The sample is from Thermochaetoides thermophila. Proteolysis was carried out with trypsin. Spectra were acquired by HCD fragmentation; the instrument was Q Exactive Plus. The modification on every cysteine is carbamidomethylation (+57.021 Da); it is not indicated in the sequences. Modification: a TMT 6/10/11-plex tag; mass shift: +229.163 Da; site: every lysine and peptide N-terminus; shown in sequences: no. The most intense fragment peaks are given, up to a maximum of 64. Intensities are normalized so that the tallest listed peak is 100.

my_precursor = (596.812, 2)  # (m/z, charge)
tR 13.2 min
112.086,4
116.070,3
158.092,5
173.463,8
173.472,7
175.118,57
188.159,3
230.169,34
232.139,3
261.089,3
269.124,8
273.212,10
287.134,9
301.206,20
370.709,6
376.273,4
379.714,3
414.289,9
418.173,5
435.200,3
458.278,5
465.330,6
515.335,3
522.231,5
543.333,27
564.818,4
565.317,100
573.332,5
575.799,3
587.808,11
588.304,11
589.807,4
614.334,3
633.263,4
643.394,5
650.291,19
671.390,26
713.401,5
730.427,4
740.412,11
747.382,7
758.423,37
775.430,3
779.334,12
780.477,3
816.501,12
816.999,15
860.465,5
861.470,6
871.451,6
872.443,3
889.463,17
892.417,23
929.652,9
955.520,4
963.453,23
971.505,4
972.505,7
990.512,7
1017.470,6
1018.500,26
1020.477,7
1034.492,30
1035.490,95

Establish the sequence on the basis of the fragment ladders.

The precursor at m/z 596.812, charge 2+, has a neutral mass of 1191.609 Da.

y-ion series, C-terminus onward, starting at 19.018 (water plus a proton):
y1 175.118: +156.100 = R
y3 435.200: +260.082 = a mass that would fit E + M
y4 522.231: +87.031 = S
y5 650.291: +128.060 = Q
y6 779.334: +129.043 = E
y7 892.417: +113.083 = L/I
Interval from the last y ion to the full peptide (MH+): 300.20 = A with the terminal +229.16

b ladder from the N-terminus, baseline proton = 1.007:
b1 301.206: +300.199 = A with the terminal +229.16
b2 414.289: +113.083 = L/I
b3 543.333: +129.044 = E
b4 671.390: +128.057 = Q
b5 758.423: +87.033 = S
b6 889.463: +131.040 = M
b7 1018.500: +129.037 = E
Subtract the last b ion from the whole peptide (MH+, less water): 156.11 = R

Answer: the peptide is ALEQSMER, with calculated mass 1191.612 Da. Caveat: nothing in these steps tells L from I.

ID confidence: confident, 99%
Peak assignments:
y1	175.118
b5	758.423
whole tag	230.169
b3	543.333
b7	1018.500
b4	671.390
y7	892.417
b1	301.206
y5	650.291
b6	889.463
y6	779.334
precursor-NH3²⁺	588.304
b5-H2O	740.412
precursor-H2O²⁺	587.808
a1	273.212
b2	414.289
y2-NH3	287.134
a7	990.512
a6	861.470
b6-H2O	871.451
y4	522.231
y1-NH3	158.092
y3-NH3	418.173
a4	643.394
y5-NH3	633.263
immonium R-NH3	112.086
a5	730.427
b6-NH3	872.443
a3	515.335
internal ME	261.089
y3	435.200